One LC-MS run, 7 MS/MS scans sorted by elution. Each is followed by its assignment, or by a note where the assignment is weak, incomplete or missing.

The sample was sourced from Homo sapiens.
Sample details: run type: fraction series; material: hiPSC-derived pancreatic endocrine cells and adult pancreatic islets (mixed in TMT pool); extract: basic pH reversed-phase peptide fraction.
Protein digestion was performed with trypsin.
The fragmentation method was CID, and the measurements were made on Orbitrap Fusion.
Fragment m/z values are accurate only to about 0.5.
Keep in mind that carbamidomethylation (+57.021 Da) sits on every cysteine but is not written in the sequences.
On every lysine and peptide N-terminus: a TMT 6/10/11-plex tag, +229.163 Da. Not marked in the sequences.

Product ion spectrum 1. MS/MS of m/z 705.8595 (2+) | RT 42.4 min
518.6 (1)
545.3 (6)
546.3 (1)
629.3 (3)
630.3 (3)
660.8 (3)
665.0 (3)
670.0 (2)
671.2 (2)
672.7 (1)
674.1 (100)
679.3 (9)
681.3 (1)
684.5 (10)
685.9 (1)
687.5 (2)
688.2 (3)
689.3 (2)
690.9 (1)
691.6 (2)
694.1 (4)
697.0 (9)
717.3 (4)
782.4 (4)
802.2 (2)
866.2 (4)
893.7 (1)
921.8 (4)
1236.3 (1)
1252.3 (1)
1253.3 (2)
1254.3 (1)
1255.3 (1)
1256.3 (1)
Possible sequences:
1) LSDGDM[+15.9949]TSALR | 90%
Peak identities:
545.3 → b3
546.3 → b3 M+1
694.1 → y6
717.3 → b5
866.2 → y8

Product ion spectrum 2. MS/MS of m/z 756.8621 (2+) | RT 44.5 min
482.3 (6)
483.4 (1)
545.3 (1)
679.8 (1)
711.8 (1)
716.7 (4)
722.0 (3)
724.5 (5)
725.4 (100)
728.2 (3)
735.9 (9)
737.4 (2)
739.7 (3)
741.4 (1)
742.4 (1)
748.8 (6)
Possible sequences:
1) SVENCVCIM[+15.9949]R | 60%
Peak identities: nothing assigned

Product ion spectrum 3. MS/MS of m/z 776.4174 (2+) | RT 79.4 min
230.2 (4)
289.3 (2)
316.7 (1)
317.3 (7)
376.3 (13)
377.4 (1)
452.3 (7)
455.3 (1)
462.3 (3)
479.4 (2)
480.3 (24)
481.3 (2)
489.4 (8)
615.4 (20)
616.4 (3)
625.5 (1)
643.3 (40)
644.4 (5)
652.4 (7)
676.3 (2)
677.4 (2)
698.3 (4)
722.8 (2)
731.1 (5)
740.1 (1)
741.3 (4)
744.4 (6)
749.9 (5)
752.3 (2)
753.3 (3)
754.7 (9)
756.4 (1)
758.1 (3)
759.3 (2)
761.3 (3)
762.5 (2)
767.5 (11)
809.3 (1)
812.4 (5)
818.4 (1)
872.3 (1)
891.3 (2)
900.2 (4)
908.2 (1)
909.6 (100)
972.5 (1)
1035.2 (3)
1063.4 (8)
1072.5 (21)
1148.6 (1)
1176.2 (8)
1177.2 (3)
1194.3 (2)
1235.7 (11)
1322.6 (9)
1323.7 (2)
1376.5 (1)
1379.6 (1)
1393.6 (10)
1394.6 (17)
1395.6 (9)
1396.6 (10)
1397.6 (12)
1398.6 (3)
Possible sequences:
1) SYYPCYLK | 99%
Peak identities:
289.3 → a1
317.3 → b1
376.3 → y1
377.4 → y1 M+1
452.3 → a2
462.3 → b2-H2O
480.3 → b2
481.3 → b2 M+1
489.4 → y2
615.4 → a3
643.3 → b3
644.4 → b3 M+1
652.4 → y3
767.5 → parent-H2O 2+
812.4 → y4
900.2 → b5
909.6 → y5
1063.4 → b6
1072.5 → y6
1235.7 → y7

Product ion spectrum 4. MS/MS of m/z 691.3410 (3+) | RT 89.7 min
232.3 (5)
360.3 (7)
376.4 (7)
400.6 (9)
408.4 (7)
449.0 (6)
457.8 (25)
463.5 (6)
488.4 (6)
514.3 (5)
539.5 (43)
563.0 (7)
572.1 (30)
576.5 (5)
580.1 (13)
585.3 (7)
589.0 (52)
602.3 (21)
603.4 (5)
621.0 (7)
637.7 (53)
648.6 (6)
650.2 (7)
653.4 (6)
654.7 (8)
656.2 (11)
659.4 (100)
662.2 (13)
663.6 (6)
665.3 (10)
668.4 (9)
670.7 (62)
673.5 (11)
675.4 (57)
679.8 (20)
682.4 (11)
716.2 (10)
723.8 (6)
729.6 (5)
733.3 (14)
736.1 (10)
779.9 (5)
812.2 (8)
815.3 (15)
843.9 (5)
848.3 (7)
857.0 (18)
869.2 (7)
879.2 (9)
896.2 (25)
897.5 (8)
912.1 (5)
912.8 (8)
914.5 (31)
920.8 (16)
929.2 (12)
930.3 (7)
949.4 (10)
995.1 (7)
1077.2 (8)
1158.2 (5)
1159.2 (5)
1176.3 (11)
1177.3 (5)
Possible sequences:
1) DGEVGGAVYVYMNQQGR | 99%
Peak identities:
232.3 → y2
360.3 → y3
457.8 → b8 2+
539.5 → b9 2+
580.1 → y9 2+ or b10-H2O 2+
589.0 → b10 2+
602.3 → y5
603.4 → y5 M+1
670.7 → b11 2+
733.3 → y6
736.1 → b12 2+
815.3 → b7
857.0 → b14 2+
879.2 → y7-NH3
896.2 → y7
912.1 → b15-H2O 2+
914.5 → b8
920.8 → b15 2+
949.4 → b16 2+

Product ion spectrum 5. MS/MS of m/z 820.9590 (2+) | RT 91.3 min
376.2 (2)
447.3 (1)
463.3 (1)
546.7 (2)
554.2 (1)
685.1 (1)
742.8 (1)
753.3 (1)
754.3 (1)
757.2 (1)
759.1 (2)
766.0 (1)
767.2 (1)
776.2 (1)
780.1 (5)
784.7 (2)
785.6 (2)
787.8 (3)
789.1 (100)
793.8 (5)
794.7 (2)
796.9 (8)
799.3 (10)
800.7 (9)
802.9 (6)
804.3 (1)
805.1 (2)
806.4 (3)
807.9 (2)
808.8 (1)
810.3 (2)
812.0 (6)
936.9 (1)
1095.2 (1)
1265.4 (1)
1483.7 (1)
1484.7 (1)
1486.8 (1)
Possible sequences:
1) GM[+15.9949]FNSALEVAK | 60%
Peak identities:
376.2 → y1
812.0 → parent-H2O 2+

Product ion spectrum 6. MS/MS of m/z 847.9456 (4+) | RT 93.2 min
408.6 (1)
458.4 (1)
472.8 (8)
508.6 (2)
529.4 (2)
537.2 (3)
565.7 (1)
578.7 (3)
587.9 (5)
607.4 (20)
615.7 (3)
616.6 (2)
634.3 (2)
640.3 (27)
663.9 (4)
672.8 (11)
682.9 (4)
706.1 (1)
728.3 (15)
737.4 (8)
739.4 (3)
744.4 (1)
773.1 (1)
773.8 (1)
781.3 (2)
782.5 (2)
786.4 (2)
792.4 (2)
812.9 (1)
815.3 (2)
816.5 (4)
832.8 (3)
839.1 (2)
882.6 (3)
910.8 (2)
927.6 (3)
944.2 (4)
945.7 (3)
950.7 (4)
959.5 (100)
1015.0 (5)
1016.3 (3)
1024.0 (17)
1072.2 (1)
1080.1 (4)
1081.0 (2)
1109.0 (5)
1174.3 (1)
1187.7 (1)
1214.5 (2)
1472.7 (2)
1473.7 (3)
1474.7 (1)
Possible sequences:
1) DAAQEAEAGTGLEPGSNSGQCSVPLKK | 99%
Peak identities:
607.4 → y13 3+
672.8 → b12 2+
728.3 → b13-NH3 2+ or b13-H2O 2+
739.4 → y17 3+
781.3 → y10 2+
944.2 → b7
959.5 → y14 2+
1024.0 → y15 2+
1080.1 → y16 2+
1472.7 → b13

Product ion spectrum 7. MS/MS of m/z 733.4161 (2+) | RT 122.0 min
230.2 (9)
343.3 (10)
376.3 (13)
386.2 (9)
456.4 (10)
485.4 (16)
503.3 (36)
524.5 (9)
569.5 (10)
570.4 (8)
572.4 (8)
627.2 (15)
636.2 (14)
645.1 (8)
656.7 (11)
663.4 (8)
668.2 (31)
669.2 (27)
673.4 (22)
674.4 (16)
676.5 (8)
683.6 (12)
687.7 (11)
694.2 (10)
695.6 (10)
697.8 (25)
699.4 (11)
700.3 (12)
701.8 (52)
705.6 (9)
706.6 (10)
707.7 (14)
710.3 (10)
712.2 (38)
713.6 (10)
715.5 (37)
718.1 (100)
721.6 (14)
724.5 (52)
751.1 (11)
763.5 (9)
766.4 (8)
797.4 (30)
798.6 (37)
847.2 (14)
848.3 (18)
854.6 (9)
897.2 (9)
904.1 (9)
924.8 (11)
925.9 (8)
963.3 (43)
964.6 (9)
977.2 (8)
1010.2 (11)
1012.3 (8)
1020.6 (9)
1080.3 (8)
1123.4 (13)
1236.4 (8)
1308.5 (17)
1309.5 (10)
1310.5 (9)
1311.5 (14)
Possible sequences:
1) GVYSVIDQLSR | 85%
Peak identities:
386.2 → b2
503.3 → y4
636.2 → b4
724.5 → parent-H2O 2+
848.3 → b6
963.3 → b7
1080.3 → y9